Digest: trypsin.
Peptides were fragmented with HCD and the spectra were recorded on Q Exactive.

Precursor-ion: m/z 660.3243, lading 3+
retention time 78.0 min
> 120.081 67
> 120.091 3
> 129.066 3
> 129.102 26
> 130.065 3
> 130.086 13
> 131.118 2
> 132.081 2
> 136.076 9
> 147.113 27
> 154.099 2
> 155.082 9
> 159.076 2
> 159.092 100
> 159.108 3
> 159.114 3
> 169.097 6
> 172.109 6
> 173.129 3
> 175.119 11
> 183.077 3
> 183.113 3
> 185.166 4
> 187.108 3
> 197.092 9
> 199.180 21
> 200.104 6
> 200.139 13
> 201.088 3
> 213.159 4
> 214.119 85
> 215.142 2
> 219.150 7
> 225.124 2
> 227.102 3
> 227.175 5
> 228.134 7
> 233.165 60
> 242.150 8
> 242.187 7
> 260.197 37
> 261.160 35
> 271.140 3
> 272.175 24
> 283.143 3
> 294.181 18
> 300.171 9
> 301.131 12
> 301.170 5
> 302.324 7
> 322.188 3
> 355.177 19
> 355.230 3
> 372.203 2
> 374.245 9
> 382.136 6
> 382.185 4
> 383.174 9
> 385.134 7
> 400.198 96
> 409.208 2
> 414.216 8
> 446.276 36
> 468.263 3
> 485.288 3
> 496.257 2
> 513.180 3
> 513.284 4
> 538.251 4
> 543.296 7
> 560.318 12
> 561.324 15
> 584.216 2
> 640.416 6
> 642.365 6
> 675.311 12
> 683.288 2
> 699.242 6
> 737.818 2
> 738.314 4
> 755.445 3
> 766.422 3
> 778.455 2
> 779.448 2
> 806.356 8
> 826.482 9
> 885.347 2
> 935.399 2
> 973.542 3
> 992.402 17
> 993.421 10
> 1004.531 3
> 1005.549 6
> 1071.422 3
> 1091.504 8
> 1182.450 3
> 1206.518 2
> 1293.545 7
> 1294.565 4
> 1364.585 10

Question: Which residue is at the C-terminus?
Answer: It is lysine (K).

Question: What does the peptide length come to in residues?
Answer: It contains 17 residues.

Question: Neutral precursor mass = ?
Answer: (m/z − 1.00728) × 3 = 1977.951 Da.

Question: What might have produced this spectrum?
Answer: {"FILIQASDVGEMHEDFK": "99%"}

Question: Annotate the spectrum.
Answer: 120.081 is imm. F, 129.102 is y1-H2O, 130.086 is y1-NH3, 147.113 is y1, 233.165 is a2, 261.160 is b2, 294.181 is y2, 374.245 is b3, 382.136 is internal-HED, 409.208 is y3, 513.180 is internal-MHED, 538.251 is y4, 675.311 is y5, 737.818 is y13-H2O^2, 738.314 is y13-NH3^2, 755.445 is b7-H2O, 806.356 is y6, 935.399 is y7, 992.402 is y8, 1091.504 is y9, 1206.518 is y10, 1293.545 is y11, 1364.585 is y12